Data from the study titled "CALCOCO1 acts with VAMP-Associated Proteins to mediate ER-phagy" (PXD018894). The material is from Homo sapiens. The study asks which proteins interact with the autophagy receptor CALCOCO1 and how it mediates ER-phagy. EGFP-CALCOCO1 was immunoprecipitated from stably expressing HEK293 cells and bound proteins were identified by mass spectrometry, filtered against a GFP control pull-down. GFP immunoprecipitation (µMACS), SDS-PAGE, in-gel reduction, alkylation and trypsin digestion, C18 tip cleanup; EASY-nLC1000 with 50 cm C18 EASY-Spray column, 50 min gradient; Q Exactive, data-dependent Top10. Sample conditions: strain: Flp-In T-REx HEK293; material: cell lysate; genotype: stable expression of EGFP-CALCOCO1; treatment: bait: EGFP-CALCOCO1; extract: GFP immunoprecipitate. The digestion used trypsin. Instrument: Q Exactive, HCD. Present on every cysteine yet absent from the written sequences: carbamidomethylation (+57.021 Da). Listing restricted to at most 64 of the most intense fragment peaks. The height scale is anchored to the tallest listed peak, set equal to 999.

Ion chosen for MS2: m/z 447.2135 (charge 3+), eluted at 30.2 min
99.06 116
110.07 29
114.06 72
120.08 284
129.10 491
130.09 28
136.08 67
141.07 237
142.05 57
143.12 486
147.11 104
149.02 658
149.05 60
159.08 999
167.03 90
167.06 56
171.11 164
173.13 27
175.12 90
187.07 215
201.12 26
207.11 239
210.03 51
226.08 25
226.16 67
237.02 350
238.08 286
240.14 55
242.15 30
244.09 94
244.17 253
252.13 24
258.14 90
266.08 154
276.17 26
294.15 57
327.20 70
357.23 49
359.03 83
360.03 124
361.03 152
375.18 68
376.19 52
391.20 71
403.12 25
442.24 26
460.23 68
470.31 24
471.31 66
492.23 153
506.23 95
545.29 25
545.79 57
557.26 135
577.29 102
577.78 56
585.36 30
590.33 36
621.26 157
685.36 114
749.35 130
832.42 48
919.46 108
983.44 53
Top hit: DAGLSFKDDM[Oxidation]PK
Chance of being right: 99%
Other possibilities: none
Modified residues: oxidation on M10
Chemical formula: C57H90N14O21S
Theoretical neutral mass: 1338.6126 Da
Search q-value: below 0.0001
Protein's organism: Homo sapiens
Neutral mass: 1338.619 Da
Explained peaks:
* 120.08 = immonium F
* 129.10 = y1-18
* 130.09 = y1-17
* 147.11 = y1
* 159.08 = a2
* 187.07 = b2
* 226.08 = b3-18
* 226.16 = y2-18
* 240.14 = int GLS-18
* 242.15 = int AGL
* 244.09 = b3
* 244.17 = y2
* 258.14 = int GLS
* 327.20 = y3-64
* 375.18 = y6^2
* 391.20 = y3
* 442.24 = y4-64
* 460.23 = y8-64^2
* 492.23 = y8^2
* 506.23 = y4
* 545.29 = y10-64^2
* 557.26 = y5-64
* 577.29 = y10^2
* 621.26 = y5
* 685.36 = y6-64
* 749.35 = y6
* 919.46 = y8-64